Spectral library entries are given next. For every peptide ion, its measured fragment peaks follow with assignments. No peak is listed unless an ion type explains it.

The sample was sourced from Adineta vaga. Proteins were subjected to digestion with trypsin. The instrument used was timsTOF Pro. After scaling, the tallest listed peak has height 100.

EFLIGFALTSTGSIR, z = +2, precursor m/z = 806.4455
277.117;32.4 "b2"
390.203;46.2 "b3"
432.258;12.5 "y4"
560.307;25.1 "b5"
620.338;23.0 "y6"
721.385;21.4 "y7"
778.407;24.4 "b7"
834.464;30.3 "y8"
887.484;17.4 "y9-H2O"
905.509;38.0 "y9"
1091.593;15.6 "y11-H2O"
1109.600;100.0 "y11"
Estimated probability: 0.99

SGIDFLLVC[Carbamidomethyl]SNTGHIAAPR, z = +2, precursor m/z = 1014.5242
272.173;1.3 "y2"
343.213;1.4 "y3"
373.171;2.2 "b4"
414.249;2.3 "y4"
492.244;3.1 "a5"
502.232;3.3 "b5-H2O"
520.238;5.0 "b5"
527.333;3.0 "y5"
605.328;1.8 "a6"
615.316;1.6 "b6-H2O"
633.325;7.6 "b6"
718.413;3.3 "a7"
721.413;3.1 "y7"
728.396;2.2 "b7-H2O"
746.411;6.9 "b7"
845.475;5.6 "b8"
936.501;1.1 "y9"
1023.536;2.8 "y10"
1183.560;2.9 "y11"
1282.636;5.0 "y12"
1395.715;2.4 "y13"
1508.794;3.0 "y14"
1655.870;4.3 "y15"
1923.022;3.8 "y18-H2O"
2028.030;100.0 "prec"
Estimated probability: 0.99

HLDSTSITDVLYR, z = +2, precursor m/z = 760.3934
251.150;2.1 "b2"
348.161;1.6 "b3-H2O"
366.178;2.7 "b3"
453.212;1.8 "b4"
536.244;1.4 "b5-H2O"
550.337;5.9 "y4"
751.392;3.3 "prec-H2O^2+"
766.411;3.9 "y6"
879.498;1.7 "y7"
966.523;1.6 "y8"
970.441;1.5 "b9"
1154.607;2.5 "y10"
1269.635;8.1 "y11"
1382.731;1.3 "y12"
1519.777;100.0 "prec"
Estimated probability: 0.99

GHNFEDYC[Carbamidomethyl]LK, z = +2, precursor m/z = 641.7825
260.195;3.5 "y2"
291.118;3.6 "b3-H2O"
309.130;10.0 "b3"
420.228;12.1 "y3"
428.206;3.4 "a4"
456.197;6.3 "b4"
506.189;6.4 "internal NFED"
583.290;22.7 "y4"
585.241;6.9 "b5"
682.262;3.3 "b6-H2O"
698.318;12.1 "y5"
700.270;15.6 "b6"
809.343;2.9 "y6-H2O"
827.361;20.0 "y6"
835.335;7.5 "a7"
845.317;3.7 "b7-H2O"
863.332;13.2 "b7"
974.432;24.2 "y7"
1023.366;12.2 "b8"
1071.447;8.8 "y8-NH3"
1088.472;59.0 "y8"
1225.532;25.4 "y9"
1282.557;100.0 "prec"
Estimated probability: 0.99

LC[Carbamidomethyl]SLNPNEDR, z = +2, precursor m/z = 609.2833
274.122;7.6 "b2"
630.286;93.2 "y5"
744.325;49.7 "y6"
857.411;32.8 "y7"
944.445;80.9 "y8"
1104.473;36.0 "y9"
1217.556;100.0 "prec"
Estimated probability: 0.99